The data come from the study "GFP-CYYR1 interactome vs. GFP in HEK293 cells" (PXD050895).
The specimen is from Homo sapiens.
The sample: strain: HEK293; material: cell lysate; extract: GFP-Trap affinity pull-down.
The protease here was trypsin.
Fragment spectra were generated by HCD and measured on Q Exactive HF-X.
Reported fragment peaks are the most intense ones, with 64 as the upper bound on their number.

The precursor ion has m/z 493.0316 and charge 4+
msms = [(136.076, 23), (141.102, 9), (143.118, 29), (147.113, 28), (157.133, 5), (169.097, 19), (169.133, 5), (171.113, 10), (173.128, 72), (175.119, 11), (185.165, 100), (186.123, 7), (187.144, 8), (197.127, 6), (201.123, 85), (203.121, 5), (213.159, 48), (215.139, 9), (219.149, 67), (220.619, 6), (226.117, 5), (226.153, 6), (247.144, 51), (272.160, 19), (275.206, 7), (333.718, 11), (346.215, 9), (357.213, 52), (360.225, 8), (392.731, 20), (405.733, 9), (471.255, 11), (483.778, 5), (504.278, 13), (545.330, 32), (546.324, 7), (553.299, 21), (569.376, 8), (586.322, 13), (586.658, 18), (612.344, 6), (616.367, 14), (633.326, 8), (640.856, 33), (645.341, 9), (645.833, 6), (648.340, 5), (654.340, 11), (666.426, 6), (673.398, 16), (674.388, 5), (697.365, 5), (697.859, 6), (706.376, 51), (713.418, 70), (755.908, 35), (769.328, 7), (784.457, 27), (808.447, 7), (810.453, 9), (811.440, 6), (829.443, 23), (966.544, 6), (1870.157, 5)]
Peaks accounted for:
147.113	y1
275.206	y2
616.367	y6
673.398	y7
810.453	y8
405.733	y8^2
966.544	y10
483.778	y10^2
612.344	y12^2
640.856	y13^2
706.376	y14^2
471.255	y14^3
755.908	y15^2
504.278	y15^3
829.443	y16^2
553.299	y16^3
586.322	y17^3
213.159	b2
697.859	y14-17^2
697.365	b14-17^2
185.165	a2
360.225	internal-LVF
586.658	y17^3 13C
Assignment: VLVFVMGKEGVHGGGLNKK - 99%
Mods: none
Calculated mass: 1968.0979 Da
Precursor mass error: -0.3 ppm
Explained intensity: 39%
Cleavages seen: 12 of 18
Protein: Profilin-2 (PFN2, P35080)
Taxon: Homo sapiens
Neutral mass: 1968.097 Da
Order not fixed by the main ion series: V1-L2, K8-E9, G10-V11, G14-N17
Probably mixed in: SLAPAPLSTK [z=2] - b2 201.123, b3 272.160, y5 545.330, y7 713.418, y8 784.457